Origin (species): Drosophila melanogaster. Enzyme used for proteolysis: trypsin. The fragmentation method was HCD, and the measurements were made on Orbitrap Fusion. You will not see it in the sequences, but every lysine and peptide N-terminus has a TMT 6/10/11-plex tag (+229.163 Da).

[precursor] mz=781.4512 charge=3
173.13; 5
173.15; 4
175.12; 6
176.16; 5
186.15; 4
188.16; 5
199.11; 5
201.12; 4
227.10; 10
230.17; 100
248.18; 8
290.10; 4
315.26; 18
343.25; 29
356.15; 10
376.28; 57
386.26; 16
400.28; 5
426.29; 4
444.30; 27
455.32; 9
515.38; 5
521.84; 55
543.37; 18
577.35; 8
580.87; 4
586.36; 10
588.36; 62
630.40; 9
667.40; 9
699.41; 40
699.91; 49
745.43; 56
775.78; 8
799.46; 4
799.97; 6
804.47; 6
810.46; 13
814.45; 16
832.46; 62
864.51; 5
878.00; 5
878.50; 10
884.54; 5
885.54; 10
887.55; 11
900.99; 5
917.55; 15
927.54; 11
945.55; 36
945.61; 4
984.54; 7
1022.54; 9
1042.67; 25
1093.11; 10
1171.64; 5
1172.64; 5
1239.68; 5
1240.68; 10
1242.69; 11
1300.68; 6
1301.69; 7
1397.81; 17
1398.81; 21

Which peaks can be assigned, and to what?
173.13 = internal-TV-CO | 199.11 = internal-PE-CO | 201.12 = internal-TV | 227.10 = internal-PE | 230.17 = whole tag | 290.10 = internal-SDS | 315.26 = a1 | 343.25 = b1 | 356.15 = internal-PEE | 376.28 = y1 | 426.29 = b2-H2O | 444.30 = b2 | 455.32 = internal-PK | 515.38 = a3 | 521.84 = y5^2+ | 543.37 = b3 | 577.35 = y6-H2O^2+ | 586.36 = y6^2+ | 588.36 = y3 | 630.40 = b4 | 667.40 = internal-PKPD | 699.41 = y8^2+ | 699.91 = y8^2+ iso1 | 745.43 = b5 | 775.78 = prec-NH3^3+ | 799.46 = y10^2+ | 799.97 = y10^2+ iso1 | 804.47 = a6 | 810.46 = internal-PEEPK | 814.45 = b6-H2O | 832.46 = b6 | 878.00 = b12^2+ | 878.50 = b12^2+ iso1 | 917.55 = a7 | 927.54 = b7-H2O | 945.55 = b7 | 945.61 = y4 | 1042.67 = y5 | 1171.64 = b9 | 1172.64 = b9 iso1 | 1300.68 = b10 | 1301.69 = b10 iso1 | 1397.81 = y8 | 1398.81 = y8 iso1

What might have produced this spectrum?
{"LTVSDSIPEEPKPDK": "99%"}

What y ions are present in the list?
y1, y3, y4, y5, y6, y8 and y10.